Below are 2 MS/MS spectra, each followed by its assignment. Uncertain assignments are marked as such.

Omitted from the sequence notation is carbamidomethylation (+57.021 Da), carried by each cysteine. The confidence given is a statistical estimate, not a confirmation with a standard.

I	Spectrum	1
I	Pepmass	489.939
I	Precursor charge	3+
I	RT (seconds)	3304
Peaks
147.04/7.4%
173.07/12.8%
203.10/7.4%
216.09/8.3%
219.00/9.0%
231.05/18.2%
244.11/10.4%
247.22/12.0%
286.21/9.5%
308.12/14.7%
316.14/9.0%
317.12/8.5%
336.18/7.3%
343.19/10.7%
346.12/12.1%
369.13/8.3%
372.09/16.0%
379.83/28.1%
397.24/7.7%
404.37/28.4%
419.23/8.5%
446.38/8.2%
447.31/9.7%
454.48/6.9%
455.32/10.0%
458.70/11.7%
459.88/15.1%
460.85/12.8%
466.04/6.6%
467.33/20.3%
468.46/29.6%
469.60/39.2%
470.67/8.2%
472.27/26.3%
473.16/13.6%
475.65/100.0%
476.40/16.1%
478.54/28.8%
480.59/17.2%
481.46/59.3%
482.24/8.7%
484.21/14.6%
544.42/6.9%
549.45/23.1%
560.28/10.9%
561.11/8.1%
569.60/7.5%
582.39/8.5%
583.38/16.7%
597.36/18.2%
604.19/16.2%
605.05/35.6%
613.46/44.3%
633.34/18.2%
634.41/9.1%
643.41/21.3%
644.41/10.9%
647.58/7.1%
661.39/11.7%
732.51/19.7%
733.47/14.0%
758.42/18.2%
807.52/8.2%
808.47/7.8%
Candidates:
- [Carbamyl]-MKQETPITLHVK (leaning, 70%)
- MK[Carbamyl]QETPITLHVK (doubtful, 15%)
Same sequence; the site is what is uncertain.
Species: Bacillus subtilis
Fragment matches (top candidate):
216.09  b3^2+
379.83  b6^2+
404.37  y7^2+
484.21  precursor-18^3+
560.28  b4
583.38  y10^2+
597.36  y5
647.58  y11^2+
661.39  b5 or b11^2+
758.42  b6
807.52  y7

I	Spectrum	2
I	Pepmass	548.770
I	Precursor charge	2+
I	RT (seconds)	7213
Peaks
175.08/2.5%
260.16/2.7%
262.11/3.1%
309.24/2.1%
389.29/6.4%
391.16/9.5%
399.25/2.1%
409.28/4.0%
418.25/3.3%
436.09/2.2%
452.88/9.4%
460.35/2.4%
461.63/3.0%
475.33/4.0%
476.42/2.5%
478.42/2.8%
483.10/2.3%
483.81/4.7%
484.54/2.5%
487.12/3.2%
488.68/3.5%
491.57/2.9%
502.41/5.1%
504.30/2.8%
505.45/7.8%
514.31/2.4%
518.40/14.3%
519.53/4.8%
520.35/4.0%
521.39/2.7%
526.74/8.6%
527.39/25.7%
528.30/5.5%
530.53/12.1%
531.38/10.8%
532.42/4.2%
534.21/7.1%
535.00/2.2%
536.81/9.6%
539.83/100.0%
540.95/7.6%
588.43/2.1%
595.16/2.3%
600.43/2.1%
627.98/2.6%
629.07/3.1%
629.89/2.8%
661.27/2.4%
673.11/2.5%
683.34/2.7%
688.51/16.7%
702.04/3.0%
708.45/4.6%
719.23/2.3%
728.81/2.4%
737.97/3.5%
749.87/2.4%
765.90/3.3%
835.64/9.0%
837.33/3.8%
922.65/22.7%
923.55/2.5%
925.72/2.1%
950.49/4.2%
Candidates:
- [Carbamyl]-MSFGELELK (fairly confident, 90%)
Theoretical neutral mass: 1095.5270 Da | Species: Bacillus subtilis
Fragment matches:
175.08  b1
262.11  b2
389.29  y3
391.16  b3-18
409.28  b3
452.88  y8-18^2+
502.41  y4
539.83  precursor-18^2+
688.51  y6
708.45  b6
835.64  y7
922.65  y8
923.55  y8 isotope
950.49  b8

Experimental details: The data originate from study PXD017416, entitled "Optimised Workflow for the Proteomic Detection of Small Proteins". The origin of the sample is Bacillus subtilis subsp. subtilis str. 168. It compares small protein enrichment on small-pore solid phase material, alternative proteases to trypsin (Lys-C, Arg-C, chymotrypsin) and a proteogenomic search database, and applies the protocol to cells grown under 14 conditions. The sample: strain: 168 trp+; material: cells; extract: Lys-C digest; method: LTQ Orbitrap Elite, CID. Proteolysis: trypsin. Method used for fragmentation: CID. Expect fragment mass errors of up to 0.5 m/z.